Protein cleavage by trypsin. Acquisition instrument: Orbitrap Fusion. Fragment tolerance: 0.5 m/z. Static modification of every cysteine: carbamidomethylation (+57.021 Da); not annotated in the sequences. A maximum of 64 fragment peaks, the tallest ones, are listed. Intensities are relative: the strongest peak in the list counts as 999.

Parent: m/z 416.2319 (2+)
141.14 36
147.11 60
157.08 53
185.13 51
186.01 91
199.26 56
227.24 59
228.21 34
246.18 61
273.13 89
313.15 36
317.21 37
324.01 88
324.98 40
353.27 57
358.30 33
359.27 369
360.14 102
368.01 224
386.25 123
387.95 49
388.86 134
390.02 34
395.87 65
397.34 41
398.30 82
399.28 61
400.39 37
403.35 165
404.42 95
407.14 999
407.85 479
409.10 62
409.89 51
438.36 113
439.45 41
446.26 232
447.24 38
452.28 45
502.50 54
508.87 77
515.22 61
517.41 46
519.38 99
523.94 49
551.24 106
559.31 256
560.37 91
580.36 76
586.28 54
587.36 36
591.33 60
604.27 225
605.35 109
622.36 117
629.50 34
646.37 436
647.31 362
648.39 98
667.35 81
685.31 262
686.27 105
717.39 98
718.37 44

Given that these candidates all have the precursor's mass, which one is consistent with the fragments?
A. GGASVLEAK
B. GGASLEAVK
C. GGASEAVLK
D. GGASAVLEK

(B)
The b and y ions that match come to 10 for A, 16 for B, 10 for C and 11 for D.

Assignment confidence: firm, 99%
Peak annotations: {"147.11": "y1", "246.18": "y2", "317.21": "y3", "446.26": "y4", "559.31": "y5", "646.37": "y6", "717.39": "y7", "359.27": "y7²⁺", "186.01": "b3", "273.13": "b4", "386.25": "b5", "515.22": "b6", "586.28": "b7", "685.31": "b8", "667.35": "b8-H2O", "407.14": "prec-H2O²⁺", "447.24": "y4 isotope", "560.37": "y5 isotope", "686.27": "b8 isotope", "718.37": "y7 isotope"}